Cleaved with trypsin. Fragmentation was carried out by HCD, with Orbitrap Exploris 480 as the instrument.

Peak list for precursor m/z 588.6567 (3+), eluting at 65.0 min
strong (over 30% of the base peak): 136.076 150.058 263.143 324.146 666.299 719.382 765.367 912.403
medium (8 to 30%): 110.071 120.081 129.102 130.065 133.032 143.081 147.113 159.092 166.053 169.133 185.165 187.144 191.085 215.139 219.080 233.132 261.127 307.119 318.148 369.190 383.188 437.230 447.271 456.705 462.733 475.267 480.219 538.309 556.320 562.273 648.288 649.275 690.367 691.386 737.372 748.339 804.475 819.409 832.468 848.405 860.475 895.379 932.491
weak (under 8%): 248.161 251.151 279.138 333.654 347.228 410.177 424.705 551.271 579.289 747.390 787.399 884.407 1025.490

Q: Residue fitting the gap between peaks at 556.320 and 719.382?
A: The separation is 163.062, consistent with tyrosine (Y) at residue mass 163.063.

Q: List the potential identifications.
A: RNALTYLLEEDVVTK
ID confidence: almost certain

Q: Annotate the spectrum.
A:
y1-H2O	129.102
immonium Y	136.076
y1	147.113
y4-NH3(2+)	215.139
y2	248.161
y3	347.228
b5-H2O	538.309
b5	556.320
y6	690.367
a6	691.386
b6	719.382
a7	804.475
y7	819.409
b7	832.468
y8	932.491

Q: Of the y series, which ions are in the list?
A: y1, y2, y3, y6, y7 and y8.

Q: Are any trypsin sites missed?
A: The enzyme failed to cut after R1, giving a count of 1.

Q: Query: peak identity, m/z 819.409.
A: m/z 819.409 = y7; the last 7 residues (EEDVVTK), charge 1+.

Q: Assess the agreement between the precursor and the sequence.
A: The error is +1.0 ppm, given a calculated m/z of 588.6561.